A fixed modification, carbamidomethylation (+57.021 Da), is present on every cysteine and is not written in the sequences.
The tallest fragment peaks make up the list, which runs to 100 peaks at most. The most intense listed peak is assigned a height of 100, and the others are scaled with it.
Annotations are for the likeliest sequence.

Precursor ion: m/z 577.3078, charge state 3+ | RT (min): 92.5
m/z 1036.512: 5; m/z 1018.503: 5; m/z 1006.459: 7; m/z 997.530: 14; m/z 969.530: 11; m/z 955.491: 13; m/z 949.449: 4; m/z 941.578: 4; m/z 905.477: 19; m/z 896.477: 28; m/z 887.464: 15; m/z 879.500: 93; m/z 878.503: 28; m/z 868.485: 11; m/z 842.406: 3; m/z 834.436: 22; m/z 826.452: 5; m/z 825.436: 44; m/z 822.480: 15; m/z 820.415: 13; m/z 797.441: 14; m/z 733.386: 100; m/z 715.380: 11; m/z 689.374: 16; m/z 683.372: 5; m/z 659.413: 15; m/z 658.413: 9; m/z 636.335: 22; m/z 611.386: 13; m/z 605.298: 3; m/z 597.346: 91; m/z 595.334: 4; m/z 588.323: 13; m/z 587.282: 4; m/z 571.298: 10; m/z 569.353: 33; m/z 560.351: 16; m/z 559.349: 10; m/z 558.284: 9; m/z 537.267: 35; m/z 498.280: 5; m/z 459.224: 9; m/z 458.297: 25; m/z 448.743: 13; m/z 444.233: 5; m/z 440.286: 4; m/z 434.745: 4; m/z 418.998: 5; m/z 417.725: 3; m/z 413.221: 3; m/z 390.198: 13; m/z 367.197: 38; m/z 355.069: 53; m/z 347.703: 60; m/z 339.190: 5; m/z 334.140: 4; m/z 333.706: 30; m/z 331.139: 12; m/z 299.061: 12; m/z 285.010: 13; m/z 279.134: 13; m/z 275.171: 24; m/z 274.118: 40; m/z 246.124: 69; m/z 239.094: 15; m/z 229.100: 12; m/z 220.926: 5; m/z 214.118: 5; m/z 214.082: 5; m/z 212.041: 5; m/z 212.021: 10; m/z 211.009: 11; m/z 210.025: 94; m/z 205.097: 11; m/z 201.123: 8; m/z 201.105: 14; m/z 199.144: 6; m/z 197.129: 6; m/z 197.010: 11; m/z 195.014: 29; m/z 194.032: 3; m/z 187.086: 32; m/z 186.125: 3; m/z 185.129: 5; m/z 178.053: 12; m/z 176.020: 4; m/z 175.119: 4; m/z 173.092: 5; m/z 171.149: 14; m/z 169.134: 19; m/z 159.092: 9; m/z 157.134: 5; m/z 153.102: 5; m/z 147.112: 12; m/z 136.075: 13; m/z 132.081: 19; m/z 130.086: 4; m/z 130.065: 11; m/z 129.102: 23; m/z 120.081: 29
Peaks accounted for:
- 147.112: y1
- 275.171: y3
- 390.198: y4
- 537.267: y5
- 636.335: y6
- 733.386: y7
- 367.197: y7++
- 834.436: y8
- 417.725: y8++
- 905.477: y9
- 1036.512: y10
- 498.280: b5
- 597.346: b6
- 347.703: b7++
- 825.436: b8
- 413.221: b8++
- 896.477: b9
- 448.743: b9++
- 997.530: b10
- 129.102: y1-H2O
- 130.086: y1-NH3
- 201.123: y2-NH3
- 187.086: y4-NH3++
- 715.380: y7-H2O
- 887.464: y9-H2O
- 444.233: y9-H2O++
- 1018.503: y10-H2O
- 558.284: y11-H2O++
- 339.190: b7-NH3++
- 588.323: b12-H2O++
- 569.353: a6
- 797.441: a8
- 868.485: a9
- 969.530: a10
- 571.298: precursor-H2O+++
- 169.134: internal VP-CO
- 173.092: internal AT
- 197.129: internal VP
- 201.105: internal PM-CO
- 214.118: internal GGV
- 229.100: internal PM
- 459.224: internal PVFD
- 587.282: internal PVFDGA
- 120.081: imm. F
What it could be:
1. NLRGGVPMATPVFDGAK 0.99
Calculated monoisotopic mass: 1728.8981 Da; Mass error: +2.0 ppm; Matched intensity: 50%; Cleavages seen: 11 of 16; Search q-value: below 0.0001; From protein: DNA-directed RNA polymerase subunit beta (rpoB, Q51561); Residues the ladder does not order: N1-G5, G15-A16

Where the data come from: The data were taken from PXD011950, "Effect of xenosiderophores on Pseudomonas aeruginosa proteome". Material from Pseudomonas aeruginosa PAO1 was analysed. The sample: strain: PAO1; material: cell lysate; medium: iron-starvation medium. Proteins were cut into peptides with trypsin. Acquisition instrument: Q Exactive.